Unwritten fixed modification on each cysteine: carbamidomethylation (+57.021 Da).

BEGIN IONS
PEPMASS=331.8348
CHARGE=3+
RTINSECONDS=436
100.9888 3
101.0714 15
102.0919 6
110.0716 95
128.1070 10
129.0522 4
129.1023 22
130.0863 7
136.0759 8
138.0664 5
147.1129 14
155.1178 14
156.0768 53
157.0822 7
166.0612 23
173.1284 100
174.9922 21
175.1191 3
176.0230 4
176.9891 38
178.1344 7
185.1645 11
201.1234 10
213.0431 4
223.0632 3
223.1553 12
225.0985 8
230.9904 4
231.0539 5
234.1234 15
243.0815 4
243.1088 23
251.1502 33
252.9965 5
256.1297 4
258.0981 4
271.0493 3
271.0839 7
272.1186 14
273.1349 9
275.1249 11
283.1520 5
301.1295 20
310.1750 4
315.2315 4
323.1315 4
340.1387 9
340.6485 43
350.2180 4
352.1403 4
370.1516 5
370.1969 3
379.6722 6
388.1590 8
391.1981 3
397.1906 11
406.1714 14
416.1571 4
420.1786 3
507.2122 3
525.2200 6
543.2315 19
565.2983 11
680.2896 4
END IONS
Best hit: TVLHHYSH, probability 99%
Modifications: none | Calculated monoisotopic mass: 992.4828 Da | Share of listed intensity explained: 61% | Bond coverage: 6 of 7 | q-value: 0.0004 | Precursor neutral mass: 992.483 Da | Peptide ends: one end was not made by the enzyme | Order not fixed by the main ion series: T1-V2
Assignments: 156.0768 (y1 +H), 243.1088 (y2 +S), 406.1714 (y3 +Y), 543.2315 (y4 +H), 272.1186 (y4(2+)), 680.2896 (y5 +H), 340.6485 (y5(2+)), 397.1906 (y6(2+) +L), 201.1234 (b2 +TV), 138.0664 (y1-H2O), 225.0985 (y2-H2O), 388.1590 (y3-H2O), 525.2200 (y4-H2O), 173.1284 (a2), 223.1553 (int(LH-CO)), 251.1502 (int(LH)), 273.1349 (int(HY-CO)), 275.1249 (int(HH)), 301.1295 (int(HY)), 350.2180 (int(VLH)), 110.0716 (immonium H), 136.0759 (immonium Y), 157.0822 (y1 13C)

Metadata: Source organism: Salmo salar. Experimental condition: material: blood serum. The proteins underwent trypsin digestion. The measurements used Q Exactive as the mass spectrometer and HCD for fragmentation.